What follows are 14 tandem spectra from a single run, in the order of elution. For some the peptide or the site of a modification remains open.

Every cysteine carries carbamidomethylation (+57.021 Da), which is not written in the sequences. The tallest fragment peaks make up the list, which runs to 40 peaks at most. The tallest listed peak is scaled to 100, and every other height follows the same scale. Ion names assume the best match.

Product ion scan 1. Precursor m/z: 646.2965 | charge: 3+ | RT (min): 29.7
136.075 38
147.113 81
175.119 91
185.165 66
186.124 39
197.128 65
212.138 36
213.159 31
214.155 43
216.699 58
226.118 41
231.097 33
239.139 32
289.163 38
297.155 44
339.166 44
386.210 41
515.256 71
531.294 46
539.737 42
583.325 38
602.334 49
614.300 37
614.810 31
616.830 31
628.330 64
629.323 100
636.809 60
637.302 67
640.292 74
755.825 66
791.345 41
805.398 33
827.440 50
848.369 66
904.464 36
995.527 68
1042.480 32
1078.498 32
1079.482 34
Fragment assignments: 147.113 y1, 214.155 a2, 339.166 b3-NH3, 640.292 parent-H2O(3+), 755.825 y13(2+), 791.345 y14(2+), 848.369 y15(2+), 1042.480 y9
Match: QLNASDEHGKEESFSMK (90%)
Bond coverage: 5 of 16 | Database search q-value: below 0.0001 | Protein's organism: Mus musculus | Neutral mass: 1935.868 Da

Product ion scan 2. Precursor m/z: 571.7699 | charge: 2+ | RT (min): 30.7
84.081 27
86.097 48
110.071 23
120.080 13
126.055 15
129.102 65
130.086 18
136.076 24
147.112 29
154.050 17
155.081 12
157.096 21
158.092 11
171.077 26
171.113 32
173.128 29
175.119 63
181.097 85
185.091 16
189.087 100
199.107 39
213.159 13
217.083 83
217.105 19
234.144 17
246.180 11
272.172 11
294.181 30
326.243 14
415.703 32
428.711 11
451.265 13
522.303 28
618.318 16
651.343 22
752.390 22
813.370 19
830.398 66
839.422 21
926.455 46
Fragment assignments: 86.097 L/I immonium, 136.076 Y immonium, 158.092 y1-NH3, 175.119 y1, 189.087 a2, 217.083 b2, 451.265 y3, 522.303 y4, 651.343 y5, 752.390 y6, 839.422 y7, 926.455 y8
Match: SESSTEAYIR (99%)
Bond coverage: 7 of 9 | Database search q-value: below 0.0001 | Protein's organism: Mus musculus | Neutral mass: 1141.525 Da

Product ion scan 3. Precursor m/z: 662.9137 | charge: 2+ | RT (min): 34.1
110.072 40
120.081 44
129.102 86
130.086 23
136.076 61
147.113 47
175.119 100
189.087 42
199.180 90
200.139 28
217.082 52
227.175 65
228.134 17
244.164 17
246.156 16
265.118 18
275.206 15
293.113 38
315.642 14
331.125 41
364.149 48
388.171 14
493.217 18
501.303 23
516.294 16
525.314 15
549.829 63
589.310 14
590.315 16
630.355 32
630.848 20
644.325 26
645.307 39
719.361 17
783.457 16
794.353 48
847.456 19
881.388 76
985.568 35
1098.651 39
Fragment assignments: 129.102 y1-H2O, 130.086 y1-NH3, 147.113 y1, 199.180 a2, 227.175 b2, 228.134 int LGG, 275.206 y2, 501.303 y4, 549.829 y10(2+), 985.568 y9, 1098.651 y10
Match: LILGGLEKPEKK (90%)
Bond coverage: 5 of 11 | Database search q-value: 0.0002 | Protein's organism: Mus musculus | Neutral mass: 1323.813 Da

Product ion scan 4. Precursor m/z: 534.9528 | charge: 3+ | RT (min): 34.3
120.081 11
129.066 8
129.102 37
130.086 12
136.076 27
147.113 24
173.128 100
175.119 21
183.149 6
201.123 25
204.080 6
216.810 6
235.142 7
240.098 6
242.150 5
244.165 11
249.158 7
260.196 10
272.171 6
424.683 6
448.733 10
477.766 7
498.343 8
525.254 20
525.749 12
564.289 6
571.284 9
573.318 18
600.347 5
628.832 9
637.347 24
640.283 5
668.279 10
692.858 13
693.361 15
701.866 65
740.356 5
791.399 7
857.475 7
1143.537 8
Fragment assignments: 129.102 y1-H2O, 130.086 y1-NH3, 147.113 y1, 173.128 a2, 201.123 b2, 242.150 int QI, 260.196 y2, 573.318 y10(2+), 628.832 y11-NH3(2+), 637.347 y11(2+), 692.858 y12-H2O(2+), 693.361 y12-NH3(2+), 701.866 y12(2+)
Match: SLEQSNSRLEAQIK (90%)
Bond coverage: 5 of 13 | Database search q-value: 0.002 | Protein's organism: Mus musculus | Neutral mass: 1601.837 Da

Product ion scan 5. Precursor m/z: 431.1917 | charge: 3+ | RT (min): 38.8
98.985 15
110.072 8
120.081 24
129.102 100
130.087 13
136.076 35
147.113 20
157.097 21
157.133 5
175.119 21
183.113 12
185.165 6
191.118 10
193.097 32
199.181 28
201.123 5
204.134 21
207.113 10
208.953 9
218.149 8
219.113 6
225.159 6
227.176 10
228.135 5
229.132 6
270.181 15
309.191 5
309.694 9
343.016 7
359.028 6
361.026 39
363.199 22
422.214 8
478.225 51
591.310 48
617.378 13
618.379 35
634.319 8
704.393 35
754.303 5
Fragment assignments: 110.072 H immonium, 120.081 F immonium, 129.102 y1-H2O, 130.087 y1-NH3, 136.076 Y immonium, 147.113 y1, 193.097 a2, 754.303 y5
Match: GYAFVM[Oxidation]YCHK (60%); alternatively another sequence or form (40%)
Neutral mass: 1290.553 Da
Probably co-isolated: GVLLDTSR [z=2] - 157.097 b2, 175.119 y1, 270.181 b3, 363.199 y3, 478.225 y4, 591.310 y5, 704.393 y6

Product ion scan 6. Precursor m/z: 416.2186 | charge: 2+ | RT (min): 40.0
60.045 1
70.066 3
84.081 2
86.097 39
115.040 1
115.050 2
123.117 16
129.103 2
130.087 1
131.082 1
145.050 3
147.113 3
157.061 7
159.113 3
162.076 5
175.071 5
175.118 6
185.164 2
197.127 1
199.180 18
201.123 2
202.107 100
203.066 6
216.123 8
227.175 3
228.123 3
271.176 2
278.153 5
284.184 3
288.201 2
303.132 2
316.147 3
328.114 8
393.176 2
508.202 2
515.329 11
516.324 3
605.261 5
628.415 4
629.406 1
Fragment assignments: 70.066 P immonium, 84.081 K-NH3 immonium, 86.097 L/I immonium, 129.103 y1-H2O, 130.087 y1-NH3, 147.113 y1, 199.180 a2, 227.175 b2, 278.153 y2, 303.132 y5(2+), 328.114 int PDD, 393.176 y3, 508.202 y4, 605.261 y5
Match: LLPDDMK (99%)
Bond coverage: 5 of 6 | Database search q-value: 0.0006 | Protein's organism: Mus musculus | Neutral mass: 830.423 Da

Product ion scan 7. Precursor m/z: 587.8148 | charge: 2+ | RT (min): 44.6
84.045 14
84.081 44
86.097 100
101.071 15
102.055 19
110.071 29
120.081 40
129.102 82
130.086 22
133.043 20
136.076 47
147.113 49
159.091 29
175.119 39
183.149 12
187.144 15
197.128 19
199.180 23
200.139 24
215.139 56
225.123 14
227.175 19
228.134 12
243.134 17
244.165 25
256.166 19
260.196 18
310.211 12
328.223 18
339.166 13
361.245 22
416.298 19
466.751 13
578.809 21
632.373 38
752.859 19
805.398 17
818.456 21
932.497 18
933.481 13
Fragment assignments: 84.045 E-H2O immonium, 84.081 K-NH3 immonium, 86.097 L/I immonium, 102.055 a1, 129.102 y1-H2O, 130.086 y1-NH3, 147.113 y1, 159.091 W immonium, 200.139 int LN-CO, 215.139 a2, 225.123 b2-H2O, 228.134 int LN, 243.134 b2, 339.166 b3-H2O, 416.298 y3, 466.751 y7(2+), 578.809 parent-H2O(2+), 632.373 y5, 818.456 y6, 932.497 y7
Match: ELNWSELRK (99%)
Bond coverage: 5 of 8 | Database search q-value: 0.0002 | Protein's organism: Mus musculus | Neutral mass: 1173.615 Da

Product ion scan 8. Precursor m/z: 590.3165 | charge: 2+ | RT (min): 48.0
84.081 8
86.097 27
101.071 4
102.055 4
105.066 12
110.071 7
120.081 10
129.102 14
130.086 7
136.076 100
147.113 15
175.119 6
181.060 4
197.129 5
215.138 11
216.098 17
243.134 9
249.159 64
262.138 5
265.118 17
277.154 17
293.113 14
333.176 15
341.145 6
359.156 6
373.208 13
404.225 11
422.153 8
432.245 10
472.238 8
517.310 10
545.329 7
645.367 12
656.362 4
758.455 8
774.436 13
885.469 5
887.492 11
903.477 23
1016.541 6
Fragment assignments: 84.081 K-NH3 immonium, 86.097 L/I immonium, 101.071 Q immonium, 102.055 E immonium, 129.102 y1-H2O, 130.086 y1-NH3, 136.076 Y immonium, 147.113 y1, 215.138 int LE-CO, 243.134 int LE, 249.159 a2, 262.138 y2, 277.154 b2, 333.176 y3, 341.145 int ETQ-H2O, 359.156 int ETQ, 432.245 y4, 472.238 int LETQ, 545.329 y5, 656.362 y6-NH3, 774.436 y7, 885.469 y8-H2O, 903.477 y8
Match: YLETQLVADK (99%)
Bond coverage: 7 of 9 | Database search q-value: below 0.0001 | Protein's organism: Mus musculus | Neutral mass: 1178.618 Da
Probably co-isolated: YEELQITAGR [z=2] - 175.119 y1, 293.113 b2, 404.225 y4, 422.153 b3, 517.310 y5, 645.367 y6, 758.455 y7, 887.492 y8, 1016.541 y9

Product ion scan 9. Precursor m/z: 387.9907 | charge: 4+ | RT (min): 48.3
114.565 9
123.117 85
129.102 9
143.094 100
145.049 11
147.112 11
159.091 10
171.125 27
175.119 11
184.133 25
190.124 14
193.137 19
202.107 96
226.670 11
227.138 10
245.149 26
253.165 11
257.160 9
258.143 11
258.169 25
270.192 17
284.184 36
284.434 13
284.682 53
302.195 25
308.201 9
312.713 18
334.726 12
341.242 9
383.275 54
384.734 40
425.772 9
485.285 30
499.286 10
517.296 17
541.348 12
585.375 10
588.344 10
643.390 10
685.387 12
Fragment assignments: 129.102 y1-H2O, 147.112 y1, 257.160 y2-H2O, 258.143 y2-NH3, 499.286 y4-H2O, 517.296 y4
Match: IQVITAPPVIIEQK (60%); alternatively another sequence or form (40%)
Neutral mass: 1547.934 Da

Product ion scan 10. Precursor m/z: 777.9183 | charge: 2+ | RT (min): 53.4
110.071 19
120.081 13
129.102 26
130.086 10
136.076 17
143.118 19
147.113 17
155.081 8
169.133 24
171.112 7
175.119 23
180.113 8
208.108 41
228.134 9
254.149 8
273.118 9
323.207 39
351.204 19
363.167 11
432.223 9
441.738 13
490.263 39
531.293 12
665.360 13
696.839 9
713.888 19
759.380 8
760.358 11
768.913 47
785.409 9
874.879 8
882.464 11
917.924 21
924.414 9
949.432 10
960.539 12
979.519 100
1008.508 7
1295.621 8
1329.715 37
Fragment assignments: 155.081 int PG, 175.119 y1, 208.108 b2-H2O, 254.149 int GPV, 351.204 int PGPV, 363.167 b4-NH3, 441.738 y8(2+), 490.263 y9(2+), 665.360 y13(2+), 713.888 y14(2+), 768.913 parent-H2O(2+), 785.409 y7, 882.464 y8, 979.519 y9, 1329.715 y13
Match: QPPGPVPPPSLPSER (90%)
Bond coverage: 6 of 14 | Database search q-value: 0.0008 | Protein's organism: Mus musculus | Neutral mass: 1553.822 Da

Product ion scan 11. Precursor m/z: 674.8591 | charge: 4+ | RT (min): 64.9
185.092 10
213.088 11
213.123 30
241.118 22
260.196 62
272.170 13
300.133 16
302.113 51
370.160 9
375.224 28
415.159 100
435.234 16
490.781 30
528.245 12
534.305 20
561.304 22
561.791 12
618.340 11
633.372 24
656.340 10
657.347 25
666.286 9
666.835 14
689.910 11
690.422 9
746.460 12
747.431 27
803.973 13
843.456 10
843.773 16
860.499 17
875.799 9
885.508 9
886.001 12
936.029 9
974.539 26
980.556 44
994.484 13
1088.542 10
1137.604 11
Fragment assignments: 747.431 y13(2+), 803.973 y14(2+), 843.456 y21(3+), 875.799 y22(3+), 885.508 y15(2+), 886.001 y15(2+) iso1, 936.029 y16(2+)
Match: APDELHYTYLDTFGRPVIVAYKK (90%)
Bond coverage: 6 of 22 | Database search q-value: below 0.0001 | Protein's organism: Mus musculus | Neutral mass: 2695.407 Da

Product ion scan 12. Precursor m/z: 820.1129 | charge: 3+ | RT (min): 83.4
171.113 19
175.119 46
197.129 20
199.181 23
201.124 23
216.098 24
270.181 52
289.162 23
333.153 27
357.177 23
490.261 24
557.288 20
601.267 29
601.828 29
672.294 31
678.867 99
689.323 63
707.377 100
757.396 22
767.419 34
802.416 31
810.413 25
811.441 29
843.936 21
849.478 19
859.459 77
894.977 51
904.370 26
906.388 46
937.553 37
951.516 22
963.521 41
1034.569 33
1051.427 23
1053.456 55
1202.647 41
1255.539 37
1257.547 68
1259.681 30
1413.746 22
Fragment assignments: 216.098 b2, 557.288 b5, 767.419 y13(2+), 802.416 y14-NH3(2+), 859.459 y15(2+), 894.977 y16(2+), 951.516 y17(2+)
Match: NTLDLIAPSPADVQHWVQGLRK (60%); alternatively another sequence or form (40%)
Neutral mass: 2457.317 Da

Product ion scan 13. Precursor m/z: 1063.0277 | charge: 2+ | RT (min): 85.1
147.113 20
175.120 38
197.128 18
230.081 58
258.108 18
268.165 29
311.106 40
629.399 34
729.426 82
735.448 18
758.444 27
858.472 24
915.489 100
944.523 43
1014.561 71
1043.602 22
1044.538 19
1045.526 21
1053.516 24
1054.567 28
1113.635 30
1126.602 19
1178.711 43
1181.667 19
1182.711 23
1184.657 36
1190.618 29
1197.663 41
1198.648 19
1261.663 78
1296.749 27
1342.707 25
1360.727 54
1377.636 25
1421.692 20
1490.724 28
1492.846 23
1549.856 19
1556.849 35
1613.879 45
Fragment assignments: 147.113 y1, 311.106 b2, 629.399 y6, 758.444 y7, 944.523 y8, 1043.602 y9, 1190.618 y10, 1197.663 y11-CH4SO, 1261.663 y11, 1342.707 y12-H2O, 1360.727 y12, 1492.846 y14-CH4SO, 1556.849 y14, 1613.879 y15
Match: YM[Oxidation]NSGPVVAM[Oxidation]VWEGLNVVK (99%)
Bond coverage: 11 of 18 | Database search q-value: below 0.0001 | Neutral mass: 2124.041 Da
Probably co-isolated: ILTVEDHYYEGGIGEAVSAAVVGEPGVTVTR [z=3] - 175.120 y1, 729.426 y7, 858.472 y8, 915.489 y9, 1014.561 y10, 1184.657 y12, 1377.636 b12, 1490.724 b13

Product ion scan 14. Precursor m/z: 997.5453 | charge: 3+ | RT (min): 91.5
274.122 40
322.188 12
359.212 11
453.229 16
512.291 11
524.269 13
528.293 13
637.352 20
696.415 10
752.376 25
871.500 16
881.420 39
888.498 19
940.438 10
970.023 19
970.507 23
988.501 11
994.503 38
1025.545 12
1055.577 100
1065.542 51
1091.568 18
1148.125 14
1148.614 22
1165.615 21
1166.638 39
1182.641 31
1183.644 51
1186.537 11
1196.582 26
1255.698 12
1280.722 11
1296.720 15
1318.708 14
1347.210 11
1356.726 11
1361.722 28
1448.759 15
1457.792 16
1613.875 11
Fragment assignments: 528.293 y9(2+), 696.415 b7, 871.500 y7, 970.023 y18(2+), 1025.545 y19-NH3(2+), 1055.577 y9, 1091.568 y20(2+), 1148.125 y21(2+), 1255.698 y11, 1318.708 y24(2+), 1347.210 y25(2+), 1356.726 y12, 1457.792 y13, 1613.875 y15
Match: AILGPMLLDQPLDGVTTSLPSPEQLKEK (90%)
Bond coverage: 11 of 27 | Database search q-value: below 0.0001 | Protein's organism: Mus musculus | Neutral mass: 2989.614 Da

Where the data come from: This sample is of Mus musculus origin. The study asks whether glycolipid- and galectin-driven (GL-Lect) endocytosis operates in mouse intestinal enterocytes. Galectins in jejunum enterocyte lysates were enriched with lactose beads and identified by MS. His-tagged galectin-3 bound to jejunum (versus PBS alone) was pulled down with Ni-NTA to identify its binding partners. Recorded for this sample: strain: C57BL/6; material: jejunum enterocytes. Proteins were proteolysed with trypsin. Spectra were acquired by HCD fragmentation.